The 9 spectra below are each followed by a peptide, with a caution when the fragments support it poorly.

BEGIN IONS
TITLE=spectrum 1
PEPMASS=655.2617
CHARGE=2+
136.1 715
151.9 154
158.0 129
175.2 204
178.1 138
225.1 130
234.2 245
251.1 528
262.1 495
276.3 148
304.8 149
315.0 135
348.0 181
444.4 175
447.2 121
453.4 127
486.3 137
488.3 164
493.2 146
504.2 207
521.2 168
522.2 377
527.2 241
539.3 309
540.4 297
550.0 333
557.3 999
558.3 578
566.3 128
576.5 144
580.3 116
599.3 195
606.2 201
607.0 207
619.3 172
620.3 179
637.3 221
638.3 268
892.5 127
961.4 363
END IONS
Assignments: y1 (175.2), b2 (251.1), y2 (262.1), a4 (447.2), y11-H3PO4++ (550.0), precursor-H3PO4++ (606.2), y6 (619.3), y9 (892.5), y10-H3PO4 (961.4)
Best match: LHS[+79.9663]GSEGQGDSR, probable, 95%
PTMs: phosphorylation on S3
Formula: C47H77N18O24P
Monoisotopic mass: 1308.5096 Da
Cleavages seen: 5 of 11
Source protein: Rap1 GTPase-activating protein 2 (Rap1gap2, Q5SVL6)
Protein positions: 551-562
Organism: Mus musculus

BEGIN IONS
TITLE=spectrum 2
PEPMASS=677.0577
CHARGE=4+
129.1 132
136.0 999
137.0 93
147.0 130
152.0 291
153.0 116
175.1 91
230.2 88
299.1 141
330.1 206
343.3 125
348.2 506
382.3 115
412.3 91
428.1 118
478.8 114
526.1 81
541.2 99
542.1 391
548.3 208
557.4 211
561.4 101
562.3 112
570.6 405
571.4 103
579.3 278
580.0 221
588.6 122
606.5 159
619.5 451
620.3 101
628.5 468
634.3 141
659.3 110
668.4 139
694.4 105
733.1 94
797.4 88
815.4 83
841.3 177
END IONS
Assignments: no ion series assigned
Best match: no confident match

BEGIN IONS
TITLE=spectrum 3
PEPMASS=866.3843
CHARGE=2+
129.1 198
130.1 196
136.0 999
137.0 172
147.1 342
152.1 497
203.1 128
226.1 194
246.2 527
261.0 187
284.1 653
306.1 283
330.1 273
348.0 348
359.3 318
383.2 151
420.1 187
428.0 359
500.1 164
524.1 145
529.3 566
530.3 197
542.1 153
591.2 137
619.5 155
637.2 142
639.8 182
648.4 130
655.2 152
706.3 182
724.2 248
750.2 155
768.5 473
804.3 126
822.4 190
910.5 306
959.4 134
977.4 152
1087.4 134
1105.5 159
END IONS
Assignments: no ion series assigned
Best match: no reliable match

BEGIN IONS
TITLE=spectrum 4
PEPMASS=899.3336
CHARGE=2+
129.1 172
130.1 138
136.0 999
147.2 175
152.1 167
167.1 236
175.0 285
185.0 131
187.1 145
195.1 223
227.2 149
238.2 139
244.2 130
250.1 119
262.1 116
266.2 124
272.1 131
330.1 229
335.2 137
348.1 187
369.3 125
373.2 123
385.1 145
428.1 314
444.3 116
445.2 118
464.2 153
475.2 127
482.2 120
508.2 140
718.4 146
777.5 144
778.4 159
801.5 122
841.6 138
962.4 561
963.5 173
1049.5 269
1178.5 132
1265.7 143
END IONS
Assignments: y1 (175.0), y2-H2O (244.2), y2 (262.1), b3-H3PO4 (266.2), y3-H2O (373.2), y6-H3PO4 (718.4), y8-H3PO4 (962.4), y9-H3PO4 (1049.5), y10-H3PO4 (1178.5), y11-H3PO4 (1265.7)
Best match: VS[+79.9663]PASESPFS[+79.9663]EEESR, possible, 50% / VS[+79.9663]PASESPFSEEES[+79.9663]R, unlikely, 25% / VSPAS[+79.9663]ESPFS[+79.9663]EEESR, unlikely, 10% / VSPAS[+79.9663]ESPFSEEES[+79.9663]R, unlikely, 5%
Positional isomers that this scan does not fully resolve.
Source protein: Syntabulin (Sybu, Q8BHS8)
Protein positions: 45-59
Organism: Mus musculus

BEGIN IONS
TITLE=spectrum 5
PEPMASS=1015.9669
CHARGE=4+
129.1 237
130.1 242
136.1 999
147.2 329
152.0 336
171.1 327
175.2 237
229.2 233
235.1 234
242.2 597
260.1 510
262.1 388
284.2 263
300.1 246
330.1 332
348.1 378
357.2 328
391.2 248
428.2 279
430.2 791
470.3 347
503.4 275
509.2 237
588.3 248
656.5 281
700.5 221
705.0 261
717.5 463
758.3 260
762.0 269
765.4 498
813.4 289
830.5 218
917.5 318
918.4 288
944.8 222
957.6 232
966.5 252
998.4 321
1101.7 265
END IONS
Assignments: no ion series assigned
Best match: not identified

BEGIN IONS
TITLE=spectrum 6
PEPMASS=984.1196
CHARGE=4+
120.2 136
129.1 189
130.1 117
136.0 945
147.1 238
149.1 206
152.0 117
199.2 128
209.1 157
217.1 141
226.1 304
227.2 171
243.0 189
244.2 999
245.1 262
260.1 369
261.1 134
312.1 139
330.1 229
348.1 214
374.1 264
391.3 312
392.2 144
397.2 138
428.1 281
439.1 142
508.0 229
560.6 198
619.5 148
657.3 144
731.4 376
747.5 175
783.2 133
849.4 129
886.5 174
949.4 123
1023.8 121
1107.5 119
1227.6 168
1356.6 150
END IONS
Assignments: no ion series assigned
Best match: not identified

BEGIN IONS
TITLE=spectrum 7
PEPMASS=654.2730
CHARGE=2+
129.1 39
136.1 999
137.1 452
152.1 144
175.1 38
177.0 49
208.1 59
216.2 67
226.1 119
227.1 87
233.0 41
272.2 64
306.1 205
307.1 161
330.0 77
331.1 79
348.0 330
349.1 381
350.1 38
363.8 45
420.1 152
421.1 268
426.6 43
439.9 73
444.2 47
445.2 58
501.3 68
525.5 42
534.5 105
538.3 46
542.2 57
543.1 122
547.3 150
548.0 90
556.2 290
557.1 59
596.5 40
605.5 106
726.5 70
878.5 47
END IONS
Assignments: no ion series assigned
Best match: unassigned

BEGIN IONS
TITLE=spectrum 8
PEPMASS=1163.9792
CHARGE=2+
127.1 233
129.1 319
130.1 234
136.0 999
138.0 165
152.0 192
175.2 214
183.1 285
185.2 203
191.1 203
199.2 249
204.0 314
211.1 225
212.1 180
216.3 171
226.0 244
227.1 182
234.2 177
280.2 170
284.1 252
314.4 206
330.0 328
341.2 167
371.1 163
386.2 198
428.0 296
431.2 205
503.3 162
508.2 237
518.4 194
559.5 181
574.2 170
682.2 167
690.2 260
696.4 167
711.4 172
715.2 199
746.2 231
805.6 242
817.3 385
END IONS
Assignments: no ion series assigned
Best match: unassigned

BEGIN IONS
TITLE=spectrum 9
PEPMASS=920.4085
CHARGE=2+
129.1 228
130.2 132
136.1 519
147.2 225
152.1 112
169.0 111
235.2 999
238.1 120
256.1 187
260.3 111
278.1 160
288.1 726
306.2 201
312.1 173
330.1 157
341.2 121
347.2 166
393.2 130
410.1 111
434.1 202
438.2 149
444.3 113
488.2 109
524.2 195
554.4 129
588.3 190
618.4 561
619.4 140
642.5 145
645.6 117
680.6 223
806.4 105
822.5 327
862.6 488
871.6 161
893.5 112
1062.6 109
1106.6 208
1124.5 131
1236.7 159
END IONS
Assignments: y1-H2O (129.1), y1 (147.2), b2 (235.2), y2 (260.3), a3 (278.1), b3-H2O (288.1), b3 (306.2), y3 (347.2), b4 (393.2), y4 (434.1), b5-H2O (488.2), y6 (618.4), y6 isotope (619.4), b9-H3PO4 (806.4), precursor-H3PO4++ (871.6), b10-H3PO4 (893.5), y12-H3PO4 (1062.6), b13-H3PO4 (1124.5), y14-H3PO4 (1236.7)
Best match: HPASLSSS[+79.9663]GSSGSPSSSIK, possible, 40% / HPASLSSSGSSGS[+79.9663]PSSSIK, unlikely, 25% / HPASLSSSGS[+79.9663]SGSPSSSIK, unlikely, 10% / HPASLSSSGSS[+79.9663]GSPSSSIK, unlikely, 10% / anything else, unlikely, 15%
Positional isomers that this scan does not fully resolve.
Source protein: Protein TANC1 (Tanc1, Q0VGY8)
Protein positions: 1653-1671
Organism: Mus musculus

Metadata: Organism: Mus musculus. Spectra from Orbitrap Fusion Lumos. Fragment m/z values are accurate only to about 0.5.